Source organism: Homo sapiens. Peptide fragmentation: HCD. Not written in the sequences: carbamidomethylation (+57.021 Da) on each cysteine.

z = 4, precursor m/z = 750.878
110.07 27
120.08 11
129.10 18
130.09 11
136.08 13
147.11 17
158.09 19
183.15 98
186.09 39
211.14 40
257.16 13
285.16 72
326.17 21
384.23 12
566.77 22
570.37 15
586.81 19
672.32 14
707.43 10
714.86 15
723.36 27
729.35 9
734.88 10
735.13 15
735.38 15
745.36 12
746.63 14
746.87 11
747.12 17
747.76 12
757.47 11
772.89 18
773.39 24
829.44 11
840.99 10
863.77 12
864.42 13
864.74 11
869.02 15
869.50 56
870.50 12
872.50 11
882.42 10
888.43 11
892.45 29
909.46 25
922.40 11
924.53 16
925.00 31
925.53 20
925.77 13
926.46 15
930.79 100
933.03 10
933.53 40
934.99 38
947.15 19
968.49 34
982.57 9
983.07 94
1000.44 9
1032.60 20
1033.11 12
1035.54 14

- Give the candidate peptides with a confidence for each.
  PLDSTSRIM[+15.9949]DPNIVGSEHYDVARGVQK [near certain]

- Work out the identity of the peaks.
  147.11: y1
757.47: y7
872.50: y8
1035.54: y9
586.81: y10++
723.36: y13++
772.89: y14++
829.44: y15++
934.99: y17++
892.45: y24+++
930.79: y25+++
968.49: y26+++
211.14: b2
326.17: b3
566.77: b10++
672.32: b12++
909.46: b25+++
129.10: y1-H2O
130.09: y1-NH3
257.16: y2-H2O
714.86: y13-NH3++
183.15: a2
734.88: precursor-CH4SO++++
746.63: precursor-NH3++++
110.07: imm(H)
136.08: imm(Y)
735.13: precursor-CH4SO++++ iso1
735.38: precursor-CH4SO++++ iso2
746.87: precursor-NH3++++ iso1
747.12: precursor-NH3++++ iso2
773.39: y14++ iso1
Probable co-eluting peptide: NAVVQGLEQPHGLVVHPLRGK, charge 3, m/z 750.10; its peaks: b2 186.09, b3 285.16, b4 384.23, y5 570.37, y6 707.43